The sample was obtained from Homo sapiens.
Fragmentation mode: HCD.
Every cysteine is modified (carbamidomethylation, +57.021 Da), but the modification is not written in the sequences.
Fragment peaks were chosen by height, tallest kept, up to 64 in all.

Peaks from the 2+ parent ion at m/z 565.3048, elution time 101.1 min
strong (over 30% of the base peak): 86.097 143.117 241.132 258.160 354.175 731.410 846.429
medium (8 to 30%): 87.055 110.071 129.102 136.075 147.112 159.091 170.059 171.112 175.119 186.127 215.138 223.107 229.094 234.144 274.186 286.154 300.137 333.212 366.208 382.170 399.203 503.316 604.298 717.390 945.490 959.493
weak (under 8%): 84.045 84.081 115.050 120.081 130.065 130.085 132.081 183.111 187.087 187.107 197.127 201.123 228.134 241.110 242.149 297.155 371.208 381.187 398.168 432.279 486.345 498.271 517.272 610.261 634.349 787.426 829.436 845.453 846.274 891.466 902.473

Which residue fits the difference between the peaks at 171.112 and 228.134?
The gap comes to 57.022. The residue that fits is glycine (G), residue mass 57.021.

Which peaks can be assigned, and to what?
147.112 (y(1) +K) | 234.144 (y(2) +S) | 333.212 (y(3) +V) | 432.279 (y(4) +V) | 503.316 (y(5) +A) | 731.410 (y(7) +PM) | 366.208 (y(7)^2) | 845.453 (y(8) +N) | 902.473 (y(9) +G) | 959.493 (y(10) +G) | 171.112 (b(2) +GL) | 228.134 (b(3) +G) | 129.102 (y(1)-H2O) | 130.085 (y(1)-NH3) | 381.187 (b(5)-H2O) | 382.170 (b(5)-NH3) | 610.261 (b(7)-NH3) | 143.117 (a(2)) | 115.050 (GG internal) | 187.107 (VS internal) | 229.094 (GGN internal) | 300.137 (PMA internal) | 399.203 (PMAV internal) | 498.271 (PMAVV internal) | 84.081 (immonium K-NH3) | 86.097 (immonium L/I) | 87.055 (immonium N)

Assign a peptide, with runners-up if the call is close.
{"GLGGNPMAVVSK": "99%"}